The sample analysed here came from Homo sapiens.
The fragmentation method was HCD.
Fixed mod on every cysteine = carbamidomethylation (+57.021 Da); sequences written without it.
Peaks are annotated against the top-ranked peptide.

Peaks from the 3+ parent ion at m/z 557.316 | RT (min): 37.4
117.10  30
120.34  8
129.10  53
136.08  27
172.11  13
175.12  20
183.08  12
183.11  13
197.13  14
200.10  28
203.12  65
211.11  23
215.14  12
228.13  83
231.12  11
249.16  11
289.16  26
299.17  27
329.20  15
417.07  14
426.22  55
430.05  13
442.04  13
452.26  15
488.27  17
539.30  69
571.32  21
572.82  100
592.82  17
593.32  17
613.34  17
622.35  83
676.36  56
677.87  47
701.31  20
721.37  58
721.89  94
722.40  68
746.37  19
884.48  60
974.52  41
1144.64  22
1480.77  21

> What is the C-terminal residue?
R (arginine).

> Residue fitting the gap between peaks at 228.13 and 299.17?
For a gap of 71.04, the match is alanine (A), with residue mass 71.04.

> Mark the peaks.
- y1 +R, 175.12
- y3 +GG, 289.16
- y4 +H, 426.22
- y5 +L, 539.30
- y6 +H, 676.36
- y9 +GQL, 974.52
- y11 +GL, 1144.64
- y11(2+), 572.82
- y12(2+) +V, 622.35
- y14(2+) +AQ, 721.89
- b2 +VQ, 228.13
- b3 +A, 299.17
- y13-NH3(2+), 677.87
- b2-NH3, 211.11
- internal QA-CO, 172.11
- internal QA, 200.10

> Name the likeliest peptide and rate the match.
VQAQVGLGQLHLHGGR (secure)

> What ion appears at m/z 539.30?
The peak at m/z 539.30 is y5: the last 5 residues (LHGGR), charge 1+.

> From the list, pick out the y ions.
y1, y3, y4, y5, y6, y9, y11, y12 and y14.